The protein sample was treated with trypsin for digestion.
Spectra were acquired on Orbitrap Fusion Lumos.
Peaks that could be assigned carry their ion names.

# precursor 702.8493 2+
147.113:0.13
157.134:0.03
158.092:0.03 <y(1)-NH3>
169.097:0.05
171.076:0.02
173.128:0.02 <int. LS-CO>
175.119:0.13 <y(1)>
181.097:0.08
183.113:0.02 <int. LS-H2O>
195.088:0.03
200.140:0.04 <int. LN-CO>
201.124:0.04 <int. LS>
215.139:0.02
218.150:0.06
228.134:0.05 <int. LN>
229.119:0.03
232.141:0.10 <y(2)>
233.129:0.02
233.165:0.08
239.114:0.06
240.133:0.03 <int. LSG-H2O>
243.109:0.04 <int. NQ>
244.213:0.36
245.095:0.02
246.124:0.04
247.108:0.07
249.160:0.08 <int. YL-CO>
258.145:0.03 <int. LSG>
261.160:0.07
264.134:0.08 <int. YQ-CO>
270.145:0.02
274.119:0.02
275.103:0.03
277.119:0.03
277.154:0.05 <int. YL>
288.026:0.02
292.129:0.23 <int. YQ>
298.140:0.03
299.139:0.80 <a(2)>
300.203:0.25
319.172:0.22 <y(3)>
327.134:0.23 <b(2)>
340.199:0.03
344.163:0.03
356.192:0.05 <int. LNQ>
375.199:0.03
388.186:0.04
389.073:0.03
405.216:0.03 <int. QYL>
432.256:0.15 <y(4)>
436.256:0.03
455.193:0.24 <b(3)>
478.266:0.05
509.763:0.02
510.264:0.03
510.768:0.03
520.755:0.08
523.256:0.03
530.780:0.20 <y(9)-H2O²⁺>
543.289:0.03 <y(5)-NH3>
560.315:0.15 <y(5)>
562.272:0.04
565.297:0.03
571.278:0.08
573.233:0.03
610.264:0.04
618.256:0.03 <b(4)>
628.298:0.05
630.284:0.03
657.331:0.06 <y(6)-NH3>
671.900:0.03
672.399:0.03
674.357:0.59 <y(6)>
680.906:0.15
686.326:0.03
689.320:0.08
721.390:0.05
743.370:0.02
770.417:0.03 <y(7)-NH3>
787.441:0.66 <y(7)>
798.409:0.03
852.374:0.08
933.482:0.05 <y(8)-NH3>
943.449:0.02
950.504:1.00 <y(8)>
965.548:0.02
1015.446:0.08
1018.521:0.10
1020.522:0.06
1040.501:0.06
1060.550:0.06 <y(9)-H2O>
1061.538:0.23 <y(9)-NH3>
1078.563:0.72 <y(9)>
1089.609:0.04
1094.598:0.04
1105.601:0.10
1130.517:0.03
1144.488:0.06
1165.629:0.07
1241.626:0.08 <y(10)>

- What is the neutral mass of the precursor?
  In daltons, 1403.684, from (m/z − 1.00728) × 2.

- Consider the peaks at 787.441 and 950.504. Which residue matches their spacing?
  The two peaks differ by 163.063; this matches tyrosine (Y), residue mass 163.063.

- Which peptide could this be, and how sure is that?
  YYQYLNQLSGR (confidence 0.99)

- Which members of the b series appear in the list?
  b2, b3 and b4.

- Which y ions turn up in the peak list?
  y1, y2, y3, y4, y5, y6, y7, y8, y9 and y10.

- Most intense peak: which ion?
  m/z 950.504 is labelled y(8), which refers to the last 8 residues (YLNQLSGR), charge 1+.